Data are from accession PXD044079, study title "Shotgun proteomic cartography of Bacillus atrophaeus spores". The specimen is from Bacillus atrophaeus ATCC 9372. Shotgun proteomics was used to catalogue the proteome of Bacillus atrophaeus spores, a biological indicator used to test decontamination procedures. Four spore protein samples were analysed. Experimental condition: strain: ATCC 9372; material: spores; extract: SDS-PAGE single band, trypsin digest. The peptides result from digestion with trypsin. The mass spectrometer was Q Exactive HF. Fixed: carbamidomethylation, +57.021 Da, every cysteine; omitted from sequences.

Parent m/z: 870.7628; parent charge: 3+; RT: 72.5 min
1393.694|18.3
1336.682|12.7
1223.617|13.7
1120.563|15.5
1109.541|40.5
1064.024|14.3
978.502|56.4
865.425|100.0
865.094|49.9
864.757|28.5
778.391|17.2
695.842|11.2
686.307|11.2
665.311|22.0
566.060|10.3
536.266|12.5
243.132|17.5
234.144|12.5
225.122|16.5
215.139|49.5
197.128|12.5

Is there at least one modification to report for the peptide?
No reportable modification.

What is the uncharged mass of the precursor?
Subtract 1.00728 from the m/z and multiply the result by 3: 2609.267 Da.

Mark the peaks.
  234.144 y2
  225.122 y4 2+
  536.266 y5
  665.311 y6
  778.391 y7
  865.425 y8
  978.502 y9
  1109.541 y10
  1336.682 y12
  1393.694 y13
  243.132 b2
  686.307 b12-NH3 2+
  215.139 a2
  864.757 prec-H2O 3+
  865.094 prec-NH3 3+

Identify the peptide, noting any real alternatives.
ELENSKEQMKGNLMLSLESTNSK
Chance of being right: 99%

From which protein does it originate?
MlpA (BATR1942_06160, A0ABM5LWN6), residues 330 to 352.

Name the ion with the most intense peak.
The peak at m/z 865.425 is the ion y8, which here means the last 8 residues (SLESTNSK), charge 1+.

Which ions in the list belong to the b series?
b2.